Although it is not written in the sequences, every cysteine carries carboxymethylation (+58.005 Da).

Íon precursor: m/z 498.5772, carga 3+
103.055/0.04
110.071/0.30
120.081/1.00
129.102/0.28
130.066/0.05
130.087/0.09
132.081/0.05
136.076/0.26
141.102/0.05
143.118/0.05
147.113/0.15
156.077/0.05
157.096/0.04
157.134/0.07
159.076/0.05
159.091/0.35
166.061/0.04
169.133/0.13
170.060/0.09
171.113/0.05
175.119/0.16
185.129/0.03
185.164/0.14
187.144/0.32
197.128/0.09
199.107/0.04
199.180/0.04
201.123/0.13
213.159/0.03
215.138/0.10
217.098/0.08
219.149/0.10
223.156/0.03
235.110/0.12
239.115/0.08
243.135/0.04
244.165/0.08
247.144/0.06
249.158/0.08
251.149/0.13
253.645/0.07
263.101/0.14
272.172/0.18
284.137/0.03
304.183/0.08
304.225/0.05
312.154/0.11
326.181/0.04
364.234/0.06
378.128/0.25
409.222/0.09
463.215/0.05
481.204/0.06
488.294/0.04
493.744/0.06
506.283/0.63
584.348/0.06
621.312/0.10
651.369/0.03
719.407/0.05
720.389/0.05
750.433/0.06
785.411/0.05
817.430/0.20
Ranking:
* FDDIWPVDPHPR (almost certain)
PTMs: none
Explained intensity: 53%
Measured neutral mass: 1492.710 Da
Stretches of unproven order: F1-D2, I4-W5, P9-H10
Labelled peaks: y1+ +R = 175.119; y2+ +P = 272.172; y4+ +PH = 506.283; y4++ = 253.645; y5+ +D = 621.312; y6+ +V = 720.389; y7+ +P = 817.430; y7++ = 409.222; b2+ +FD = 263.101; b3+ +D = 378.128; y8-NH3++ = 493.744; a2+ = 235.110; int PV-CO = 169.133; int PV = 197.128; int WP = 284.137; int PVD = 312.154; imm. H = 110.071; imm. F = 120.081; imm. W = 159.091

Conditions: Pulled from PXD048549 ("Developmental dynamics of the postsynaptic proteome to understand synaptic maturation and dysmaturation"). Species in the dataset: Callithrix jacchus and Mus musculus. Proteolytic enzyme: trypsin. Which instrument and fragmentation? Q Exactive HF-X and HCD.